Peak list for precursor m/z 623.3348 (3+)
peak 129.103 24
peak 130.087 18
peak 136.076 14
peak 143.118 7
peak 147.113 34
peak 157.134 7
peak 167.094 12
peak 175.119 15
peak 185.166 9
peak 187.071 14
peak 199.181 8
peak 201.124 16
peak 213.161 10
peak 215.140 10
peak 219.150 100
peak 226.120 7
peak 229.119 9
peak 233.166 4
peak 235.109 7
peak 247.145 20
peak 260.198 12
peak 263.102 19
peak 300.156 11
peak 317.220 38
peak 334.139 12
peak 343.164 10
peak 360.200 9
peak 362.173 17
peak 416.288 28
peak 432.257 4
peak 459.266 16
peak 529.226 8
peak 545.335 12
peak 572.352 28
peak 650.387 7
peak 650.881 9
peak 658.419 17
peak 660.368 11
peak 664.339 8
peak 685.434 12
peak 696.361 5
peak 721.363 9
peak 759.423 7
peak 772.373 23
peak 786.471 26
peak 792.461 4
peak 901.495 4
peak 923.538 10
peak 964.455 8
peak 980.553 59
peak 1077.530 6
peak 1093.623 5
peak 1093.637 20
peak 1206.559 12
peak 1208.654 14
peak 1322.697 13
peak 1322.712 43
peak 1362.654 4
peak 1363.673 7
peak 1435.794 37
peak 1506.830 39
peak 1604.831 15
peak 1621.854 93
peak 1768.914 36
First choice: VFDALNDIH[Carbamidomethyl]QLEVGIK [likely]
Observed mass: 1866.983 Da
Labelled peaks:
* 129.103 = y1-H2O
* 130.087 = y1-NH3
* 147.113 = y1
* 187.071 = int. DA
* 201.124 = int. DI-CO
* 219.150 = a2
* 229.119 = int. DI
* 235.109 = int. FD-CO
* 247.145 = b2
* 260.198 = y2
* 263.102 = int. FD
* 300.156 = int. DAL
* 317.220 = y3
* 334.139 = int. FDA
* 343.164 = int. LND
* 362.173 = b3
* 416.288 = y4
* 545.335 = y5
* 658.419 = y6
* 786.471 = y7
* 980.553 = y8
* 1093.637 = y9
* 1208.654 = y10
* 1322.712 = y11
* 1435.794 = y12
* 1506.830 = y13
* 1604.831 = y14-NH3
* 1621.854 = y14
* 1768.914 = y15

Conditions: Taxonomy: Sordaria macrospora. Experimental condition: material: mycelium; medium: Sordaria Westergaard's medium with 50 nM biotin and 40 mg/L arginine; time: 4 days growth; treatment: biotin boost 10 µM, 30 min; extract: biotin affinity purification (Strep-Tactin). Enzyme used for proteolysis: trypsin. For these measurements the instrument was Q Exactive HF. The peak lists were processed by MaxQuant, which moves fragments of known charge to their 1+ m/z.